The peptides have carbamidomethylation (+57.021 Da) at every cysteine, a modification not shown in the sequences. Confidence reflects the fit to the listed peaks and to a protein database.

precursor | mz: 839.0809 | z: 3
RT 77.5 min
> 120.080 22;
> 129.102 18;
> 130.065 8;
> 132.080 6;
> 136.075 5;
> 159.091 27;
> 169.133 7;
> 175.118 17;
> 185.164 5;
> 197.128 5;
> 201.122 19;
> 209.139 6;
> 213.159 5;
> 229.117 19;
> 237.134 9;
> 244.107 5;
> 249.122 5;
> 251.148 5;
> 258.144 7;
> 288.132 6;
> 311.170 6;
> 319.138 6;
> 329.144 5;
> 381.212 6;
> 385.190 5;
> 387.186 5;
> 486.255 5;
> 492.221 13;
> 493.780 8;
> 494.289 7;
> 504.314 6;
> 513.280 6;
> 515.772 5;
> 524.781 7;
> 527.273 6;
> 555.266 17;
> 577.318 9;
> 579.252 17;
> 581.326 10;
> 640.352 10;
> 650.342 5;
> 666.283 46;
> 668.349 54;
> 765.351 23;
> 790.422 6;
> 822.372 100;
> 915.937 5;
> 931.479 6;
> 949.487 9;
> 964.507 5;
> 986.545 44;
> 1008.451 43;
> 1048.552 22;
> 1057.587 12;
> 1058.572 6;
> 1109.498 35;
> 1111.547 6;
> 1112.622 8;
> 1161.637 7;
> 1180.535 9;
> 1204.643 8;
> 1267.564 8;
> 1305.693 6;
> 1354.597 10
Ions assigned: [(175.12, "y1 +R"), (492.22, "y4 +GME"), (579.25, "y5 +S"), (666.28, "y6 +S"), (765.35, "y7 +V"), (822.37, "y8 +G"), (1008.45, "y9 +W"), (1109.50, "y10 +T"), (1180.54, "y11 +A"), (1267.56, "y12 +S"), (1354.60, "y13 +S"), (319.14, "b3 +GNF"), (555.27, "b5 +VH"), (668.35, "b6 +I"), (949.49, "b9 +PPS"), (1048.55, "b10 +V"), (524.78, "b10^2+"), (1161.64, "b11 +L"), (581.33, "b11^2+"), (915.94, "y18-NH3^2+"), (650.34, "b6-H2O"), (931.48, "b9-H2O"), (515.77, "b10-H2O^2+"), (527.27, "a5"), (640.35, "a6"), (185.16, "int(VL-CO)"), (201.12, "int(LS)"), (209.14, "int(VH-CO)"), (213.16, "int(VL)"), (237.13, "int(VH)"), (244.11, "int(WG)"), (251.15, "int(HI)"), (288.13, "int(TW)"), (381.21, "int(PPSV)"), (120.08, "immonium F"), (159.09, "immonium W")]
Suggested sequence: GNFVHIPPSVLSSATWGVSSGMER, near certain, 99%
Molecular formula: C111H171N31O34S | Theoretical neutral mass: 2514.2325 Da | Intensity explained: 72% | Bonds covered: 16 of 23 | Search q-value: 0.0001 | Species: Mus musculus

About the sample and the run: The sample is from Mus musculus. Proteolytic enzyme: trypsin. MS instrument: Q Exactive HF | fragmentation: HCD.